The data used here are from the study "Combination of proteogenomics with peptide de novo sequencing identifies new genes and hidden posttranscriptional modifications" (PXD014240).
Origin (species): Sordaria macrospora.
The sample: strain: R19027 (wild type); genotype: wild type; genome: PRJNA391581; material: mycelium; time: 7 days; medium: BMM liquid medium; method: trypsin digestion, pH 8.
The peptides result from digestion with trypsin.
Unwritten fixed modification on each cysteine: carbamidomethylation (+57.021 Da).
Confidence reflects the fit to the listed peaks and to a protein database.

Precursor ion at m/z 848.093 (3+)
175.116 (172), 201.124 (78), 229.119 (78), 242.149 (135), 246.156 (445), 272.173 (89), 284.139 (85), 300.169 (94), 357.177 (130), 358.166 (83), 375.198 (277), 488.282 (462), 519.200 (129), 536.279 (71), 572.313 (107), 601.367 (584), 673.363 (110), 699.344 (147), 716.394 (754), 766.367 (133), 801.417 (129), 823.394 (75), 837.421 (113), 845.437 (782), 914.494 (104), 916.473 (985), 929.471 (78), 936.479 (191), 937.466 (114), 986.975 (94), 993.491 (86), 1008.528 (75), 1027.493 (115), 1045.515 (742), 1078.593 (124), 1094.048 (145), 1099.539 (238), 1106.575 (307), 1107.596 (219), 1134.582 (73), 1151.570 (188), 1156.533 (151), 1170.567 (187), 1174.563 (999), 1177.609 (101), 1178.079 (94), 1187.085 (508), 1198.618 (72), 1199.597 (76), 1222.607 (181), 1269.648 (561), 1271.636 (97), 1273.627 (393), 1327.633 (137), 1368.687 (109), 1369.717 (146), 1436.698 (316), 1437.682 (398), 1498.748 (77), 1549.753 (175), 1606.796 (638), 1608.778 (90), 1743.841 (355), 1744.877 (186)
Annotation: 201.124 is ID-CO internal, 229.119 is ID internal, 242.149 is b3, 246.156 is y2, 357.177 is b4, 375.198 is y3, 488.282 is y4, 601.367 is y5, 716.394 is y6, 845.437 is y7, 916.473 is y8, 936.479 is b9, 993.491 is b10, 1045.515 is y9, 1078.593 is a11, 1106.575 is b11, 1174.563 is y10, 1178.079 is y21-NH3^2+, 1269.648 is b12, 1271.636 is precursor^2+, 1273.627 is y11, 1436.698 is y12, 1606.796 is y14, 1608.778 is b15-H2O, 1743.841 is y15
Candidates:
  VAADTIDLHGLYVEEAEDILEAR: confident, 99%
Modified residues: none
Molecular formula: C111H176N28O40
Theoretical neutral mass: 2541.2599 Da
Matched intensity: 64%
Bond coverage: 16 of 22
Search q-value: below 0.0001
Protein: Smr domain-containing protein (SMACR_06715, A0A8S8ZFB7)
Position in protein: 93-115
Organism: Sordaria macrospora
Residues whose order the peaks leave open: V1-A3, T5-L8, A22-R23